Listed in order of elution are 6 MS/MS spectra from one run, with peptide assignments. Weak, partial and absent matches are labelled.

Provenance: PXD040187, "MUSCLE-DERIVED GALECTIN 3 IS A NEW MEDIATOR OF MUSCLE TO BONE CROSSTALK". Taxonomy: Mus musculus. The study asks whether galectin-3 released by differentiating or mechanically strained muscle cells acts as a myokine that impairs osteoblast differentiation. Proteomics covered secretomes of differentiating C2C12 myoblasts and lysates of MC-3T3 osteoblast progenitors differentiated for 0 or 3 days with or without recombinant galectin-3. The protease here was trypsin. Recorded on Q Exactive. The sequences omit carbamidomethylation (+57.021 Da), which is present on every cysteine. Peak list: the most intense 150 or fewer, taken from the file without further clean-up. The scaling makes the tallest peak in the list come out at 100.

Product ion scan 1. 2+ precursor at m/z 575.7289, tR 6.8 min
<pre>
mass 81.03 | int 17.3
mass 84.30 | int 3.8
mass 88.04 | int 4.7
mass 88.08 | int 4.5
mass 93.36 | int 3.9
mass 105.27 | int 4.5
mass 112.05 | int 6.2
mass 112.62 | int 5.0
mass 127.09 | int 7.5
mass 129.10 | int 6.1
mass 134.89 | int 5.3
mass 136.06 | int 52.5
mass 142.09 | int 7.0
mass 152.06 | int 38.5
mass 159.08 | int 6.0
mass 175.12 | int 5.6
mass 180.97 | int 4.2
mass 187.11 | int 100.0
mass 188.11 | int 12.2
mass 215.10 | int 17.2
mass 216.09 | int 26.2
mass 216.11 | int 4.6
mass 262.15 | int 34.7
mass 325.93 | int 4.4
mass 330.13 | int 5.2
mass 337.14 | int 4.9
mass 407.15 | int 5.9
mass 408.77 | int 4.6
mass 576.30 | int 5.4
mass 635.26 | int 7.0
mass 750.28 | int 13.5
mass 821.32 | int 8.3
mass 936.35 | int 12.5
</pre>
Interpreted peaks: 175.12 is y1 +R | 262.15 is y2 +S | 635.26 is y5 +EED | 750.28 is y6 +D | 821.32 is y7 +A | 936.35 is y8 +D | 215.10 is b2 +DV | 330.13 is b3 +D | 88.04 is a1 | 187.11 is a2 | 188.11 is a2 13C | 216.11 is b2 13C
Leading candidate: DVDADEEDSR (firm)
Calculated monoisotopic mass: 1149.4422 Da
Intensity explained: 50%
Backbone bonds with an ion: 6 of 9
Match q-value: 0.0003
Observed mass: 1149.443 Da

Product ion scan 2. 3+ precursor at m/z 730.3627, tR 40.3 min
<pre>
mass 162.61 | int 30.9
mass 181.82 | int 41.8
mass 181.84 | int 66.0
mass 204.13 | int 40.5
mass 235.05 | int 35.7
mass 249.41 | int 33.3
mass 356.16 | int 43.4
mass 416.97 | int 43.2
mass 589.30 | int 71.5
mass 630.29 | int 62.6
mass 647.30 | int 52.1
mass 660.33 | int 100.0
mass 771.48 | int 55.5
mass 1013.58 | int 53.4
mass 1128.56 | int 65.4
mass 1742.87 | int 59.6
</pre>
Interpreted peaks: 204.13 is y2 +GK | 589.30 is y7 | 660.33 is y8 +A | 1128.56 is y13 | 647.30 is b8 | 356.16 is int(PSGN)
Leading candidate: SGASTATAVTDVPSGNLAGAGEAGK (tentative)
Observed mass: 2188.066 Da

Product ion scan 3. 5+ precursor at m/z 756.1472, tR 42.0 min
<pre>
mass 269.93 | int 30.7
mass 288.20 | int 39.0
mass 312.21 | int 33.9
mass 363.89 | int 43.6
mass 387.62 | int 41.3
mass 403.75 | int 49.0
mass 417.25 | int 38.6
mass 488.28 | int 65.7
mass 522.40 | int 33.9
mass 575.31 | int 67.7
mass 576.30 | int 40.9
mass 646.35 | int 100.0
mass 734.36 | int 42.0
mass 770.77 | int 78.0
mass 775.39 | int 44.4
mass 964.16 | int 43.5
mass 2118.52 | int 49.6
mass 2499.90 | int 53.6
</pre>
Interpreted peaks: 288.20 is y2 +LR | 417.25 is y3 +E | 488.28 is y4 +A | 575.31 is y5 +S | 646.35 is y6 +A | 775.39 is y7 +E
Leading candidate: AELKTAMSTPHVAEPAENEHDEQDENGAEASAELR (tentative)
Observed mass: 3775.700 Da

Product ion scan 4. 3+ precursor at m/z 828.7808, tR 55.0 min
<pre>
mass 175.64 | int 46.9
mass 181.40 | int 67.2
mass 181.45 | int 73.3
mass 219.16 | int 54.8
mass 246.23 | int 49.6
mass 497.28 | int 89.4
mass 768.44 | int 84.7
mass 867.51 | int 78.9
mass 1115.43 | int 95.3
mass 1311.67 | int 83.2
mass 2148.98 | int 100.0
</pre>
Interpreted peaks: 497.28 is y5 | 768.44 is y8 +TVA | 867.51 is y9 +V
Leading candidate: GAGKEAAGKSSGPTSLFAVTVAPPGAR (tentative)
Observed mass: 2483.321 Da

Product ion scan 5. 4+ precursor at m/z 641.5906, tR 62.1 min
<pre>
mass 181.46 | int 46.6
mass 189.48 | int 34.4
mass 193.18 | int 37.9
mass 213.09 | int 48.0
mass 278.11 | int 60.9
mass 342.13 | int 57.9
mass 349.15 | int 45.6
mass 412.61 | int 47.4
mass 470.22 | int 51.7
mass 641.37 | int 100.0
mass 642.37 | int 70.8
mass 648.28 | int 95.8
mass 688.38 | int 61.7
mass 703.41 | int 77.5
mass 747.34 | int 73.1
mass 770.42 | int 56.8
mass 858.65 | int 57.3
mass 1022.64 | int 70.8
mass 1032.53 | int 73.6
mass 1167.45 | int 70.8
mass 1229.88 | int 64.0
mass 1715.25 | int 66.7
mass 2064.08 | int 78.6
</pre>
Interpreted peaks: 648.28 is y5 | 747.34 is y6 +V | 1032.53 is y9 +TAL | 278.11 is b2 +YN | 349.15 is b3 +A | 703.41 is b6 +LKI | 470.22 is int(PEDK)
Leading candidate: YNALKIPVPEDKYTALVDQEEK (good)
Calculated monoisotopic mass: 2562.3217 Da
Intensity explained: 33%
Backbone bonds with an ion: 6 of 21
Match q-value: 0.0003
Observed mass: 2562.333 Da

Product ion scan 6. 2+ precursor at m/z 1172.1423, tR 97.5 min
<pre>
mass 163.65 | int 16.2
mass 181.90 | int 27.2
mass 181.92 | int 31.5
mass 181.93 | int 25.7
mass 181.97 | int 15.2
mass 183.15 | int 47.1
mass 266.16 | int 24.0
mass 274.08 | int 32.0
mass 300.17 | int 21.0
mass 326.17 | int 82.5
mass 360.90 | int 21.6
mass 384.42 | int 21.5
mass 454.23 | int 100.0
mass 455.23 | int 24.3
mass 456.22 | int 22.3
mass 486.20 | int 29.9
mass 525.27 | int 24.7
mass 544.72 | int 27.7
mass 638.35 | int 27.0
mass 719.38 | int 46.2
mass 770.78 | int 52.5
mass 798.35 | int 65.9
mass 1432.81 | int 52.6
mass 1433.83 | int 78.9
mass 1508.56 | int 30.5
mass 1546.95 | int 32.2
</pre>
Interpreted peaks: 454.23 is y4 | 719.38 is y6 +HK | 1432.81 is y13 | 274.08 is b2 +[Acetyl]-AC | 798.35 is b7 | 326.17 is int(PLD) | 486.20 is int(CPLD) | 525.27 is int(PLDQA) | 638.35 is int(PLDQAI) | 455.23 is y4 13C | 1433.83 is y13 13C
Leading candidate: [Acetyl]-ACPLDQAIGLLVAIFHKYSGK (good)
Calculated monoisotopic mass: 2342.2457 Da
Intensity explained: 58%
Backbone bonds with an ion: 5 of 20
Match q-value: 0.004
Observed mass: 2342.270 Da